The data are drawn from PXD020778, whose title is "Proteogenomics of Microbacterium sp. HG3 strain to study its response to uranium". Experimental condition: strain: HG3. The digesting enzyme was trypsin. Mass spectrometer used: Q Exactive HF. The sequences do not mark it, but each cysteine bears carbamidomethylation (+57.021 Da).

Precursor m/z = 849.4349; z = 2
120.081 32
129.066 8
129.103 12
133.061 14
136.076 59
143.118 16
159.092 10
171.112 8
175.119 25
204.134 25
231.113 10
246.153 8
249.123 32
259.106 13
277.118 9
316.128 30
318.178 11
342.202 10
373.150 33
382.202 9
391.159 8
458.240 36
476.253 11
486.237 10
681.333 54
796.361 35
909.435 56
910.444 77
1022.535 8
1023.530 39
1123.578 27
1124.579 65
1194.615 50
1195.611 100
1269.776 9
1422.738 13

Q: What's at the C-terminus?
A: Arginine, R.

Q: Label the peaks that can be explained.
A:
F immonium 120.081
internal GA 129.066
Y immonium 136.076
internal GI-CO 143.118
internal GI 171.112
y1 175.119
y2 246.153
a2 249.123
b2-H2O 259.106
b2 277.118
b3-H2O 316.128
internal ILD 342.202
b4-H2O 373.150
b4 391.159
b5-H2O 486.237
y7 681.333
y8 796.361
y9 909.435
y10 1022.535
y11 1123.578
y12 1194.615

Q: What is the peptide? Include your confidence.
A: EFGGIATILDGGASYAR, highly likely, 90%

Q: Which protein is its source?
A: Glutamate--cysteine ligase (NMQ05_09690, A0ACD4B1Q8, Microbacterium maritypicum), residues 333 to 349 (other genes whose proteins hold it: 2).

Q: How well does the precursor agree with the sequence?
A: The m/z should be 849.4283 in theory, so the error is +7.8 ppm.

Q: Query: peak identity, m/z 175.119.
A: The peak at m/z 175.119 belongs to y1, i.e. the last residue (R), charge 1+.

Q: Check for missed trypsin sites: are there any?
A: None present.